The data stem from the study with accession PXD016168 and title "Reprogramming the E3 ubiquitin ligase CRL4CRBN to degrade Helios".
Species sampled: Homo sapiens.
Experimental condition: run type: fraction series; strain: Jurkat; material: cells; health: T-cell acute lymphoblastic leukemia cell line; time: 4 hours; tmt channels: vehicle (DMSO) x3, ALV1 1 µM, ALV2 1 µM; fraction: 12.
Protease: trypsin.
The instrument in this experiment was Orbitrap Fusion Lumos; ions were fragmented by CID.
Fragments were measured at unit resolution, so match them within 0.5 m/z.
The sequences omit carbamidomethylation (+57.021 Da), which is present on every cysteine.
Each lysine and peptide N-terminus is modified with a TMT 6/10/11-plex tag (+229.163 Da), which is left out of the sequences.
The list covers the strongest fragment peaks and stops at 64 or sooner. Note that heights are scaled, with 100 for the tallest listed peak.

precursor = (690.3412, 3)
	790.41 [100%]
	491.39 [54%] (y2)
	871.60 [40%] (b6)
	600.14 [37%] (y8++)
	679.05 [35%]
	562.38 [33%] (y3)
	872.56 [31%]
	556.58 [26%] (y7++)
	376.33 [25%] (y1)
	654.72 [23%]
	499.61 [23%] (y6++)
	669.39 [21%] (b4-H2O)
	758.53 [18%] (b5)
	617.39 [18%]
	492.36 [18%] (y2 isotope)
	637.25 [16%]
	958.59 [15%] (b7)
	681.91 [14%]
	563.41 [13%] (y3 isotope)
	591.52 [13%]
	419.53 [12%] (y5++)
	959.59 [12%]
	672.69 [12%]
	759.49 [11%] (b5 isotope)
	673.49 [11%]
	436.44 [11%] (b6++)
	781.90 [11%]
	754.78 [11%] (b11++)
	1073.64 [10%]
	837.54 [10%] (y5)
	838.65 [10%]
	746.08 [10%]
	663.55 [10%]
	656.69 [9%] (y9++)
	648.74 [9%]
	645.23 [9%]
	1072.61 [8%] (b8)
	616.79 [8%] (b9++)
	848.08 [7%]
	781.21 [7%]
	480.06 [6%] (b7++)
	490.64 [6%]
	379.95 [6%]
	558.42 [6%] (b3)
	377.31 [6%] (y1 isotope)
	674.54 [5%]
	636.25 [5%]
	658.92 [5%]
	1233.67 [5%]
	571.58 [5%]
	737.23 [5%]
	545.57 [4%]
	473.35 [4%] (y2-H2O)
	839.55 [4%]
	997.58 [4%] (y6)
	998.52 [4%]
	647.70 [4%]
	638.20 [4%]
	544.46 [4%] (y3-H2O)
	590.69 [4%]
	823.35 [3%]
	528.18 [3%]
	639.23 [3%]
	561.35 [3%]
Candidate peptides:
#1 QAEEALSNCM(ox)QADK (99%)
Precursor mass error: +2.3 ppm; Intensity explained: 49%; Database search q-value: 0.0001; From protein: Janus kinase and microtubule-interacting protein 1 (JAKMIP1, Q96N16); Protein's organism: Homo sapiens; Residues the ladder does not order: Q1-E3, E4-A5, M10-Q11